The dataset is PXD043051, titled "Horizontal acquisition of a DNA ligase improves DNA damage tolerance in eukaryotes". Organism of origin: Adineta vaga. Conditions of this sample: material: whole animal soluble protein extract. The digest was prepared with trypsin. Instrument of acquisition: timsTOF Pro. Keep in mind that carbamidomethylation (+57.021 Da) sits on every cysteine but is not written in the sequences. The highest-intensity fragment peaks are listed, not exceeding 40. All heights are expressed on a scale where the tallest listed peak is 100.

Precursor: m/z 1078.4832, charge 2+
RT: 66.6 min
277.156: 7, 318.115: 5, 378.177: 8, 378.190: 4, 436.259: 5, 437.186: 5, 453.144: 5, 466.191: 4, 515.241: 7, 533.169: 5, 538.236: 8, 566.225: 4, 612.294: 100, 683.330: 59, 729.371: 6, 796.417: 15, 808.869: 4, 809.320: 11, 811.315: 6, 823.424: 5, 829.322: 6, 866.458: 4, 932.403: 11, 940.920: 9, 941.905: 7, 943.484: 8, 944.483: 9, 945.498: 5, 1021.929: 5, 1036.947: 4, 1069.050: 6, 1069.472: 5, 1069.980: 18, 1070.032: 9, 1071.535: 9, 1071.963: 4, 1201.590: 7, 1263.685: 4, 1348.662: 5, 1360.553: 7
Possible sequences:
1. LYCEQDFEQFLAPHCAK	99%
PTMs: only the fixed ones
Molecular formula: C96H138N24O29S2
Error: +0.7 ppm
Cleavages seen: 12 of 16
Measured neutral mass: 2154.952 Da
Assignments:
b2	277.156
y3	378.177
b3	437.186
int YCE	453.144
y4	515.241
int CEQD	533.169
a4	538.236
b4	566.225
y5	612.294
y6	683.330
y7	796.417
b6	809.320
y8	943.484
y8 13C	944.483
y16^2+	1021.929
parent-H2O^2+	1069.472
parent-NH3^2+	1069.980
y9	1071.535
b10	1360.553